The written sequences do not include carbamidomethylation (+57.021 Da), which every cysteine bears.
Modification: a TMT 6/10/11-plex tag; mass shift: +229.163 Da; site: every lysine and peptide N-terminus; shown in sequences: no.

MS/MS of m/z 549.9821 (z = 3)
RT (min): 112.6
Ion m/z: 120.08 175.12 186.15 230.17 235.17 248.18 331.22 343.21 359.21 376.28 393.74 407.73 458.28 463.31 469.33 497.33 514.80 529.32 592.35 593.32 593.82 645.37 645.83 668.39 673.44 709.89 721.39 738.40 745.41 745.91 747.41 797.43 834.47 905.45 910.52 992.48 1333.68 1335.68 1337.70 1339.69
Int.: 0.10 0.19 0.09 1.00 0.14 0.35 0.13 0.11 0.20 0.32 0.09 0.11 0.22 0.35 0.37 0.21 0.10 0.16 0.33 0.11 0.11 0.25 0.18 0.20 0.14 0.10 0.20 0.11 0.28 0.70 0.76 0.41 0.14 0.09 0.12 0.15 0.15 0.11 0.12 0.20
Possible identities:
* EVARELEESK (confident)
Elemental formula: C65[13C]8H124N16[15N]2O24 | Theoretical neutral mass: 1646.9245 Da | Precursor mass error: -0.0 ppm | Share of listed intensity explained: 48% | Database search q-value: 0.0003 | Protein: AMP deaminase 3 (AMPD3, Q01432) | Residues: 423-432 | Order not fixed by the main ion series: none
Ions assigned:
  230.17 whole tag
  331.22 a1
  343.21 b4(2+)
  359.21 b1
  376.28 y1
  407.73 b5(2+)
  458.28 b2
  463.31 y2
  529.32 b3
  592.35 y3
  593.32 b8(2+)
  593.82 b8(2+) isotope
  645.37 y9(2+)
  668.39 b4-NH3
  721.39 y4
  797.43 b5-NH3
  834.47 y5
  910.52 b6-NH3

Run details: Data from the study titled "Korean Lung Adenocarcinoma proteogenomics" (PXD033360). The specimen is from Homo sapiens. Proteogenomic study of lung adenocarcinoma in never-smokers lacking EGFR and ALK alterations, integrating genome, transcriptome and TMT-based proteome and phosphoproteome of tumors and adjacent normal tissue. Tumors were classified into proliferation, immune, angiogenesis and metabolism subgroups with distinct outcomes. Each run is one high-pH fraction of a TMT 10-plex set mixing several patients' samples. Sample conditions: material: lung tissue; clinical group: never-smoker lung adenocarcinoma without EGFR or ALK alteration; extract: tryptic peptides, high-pH reversed-phase fraction, global proteome; fraction: 18. The digest was prepared with trypsin. Instrument: Q Exactive, HCD.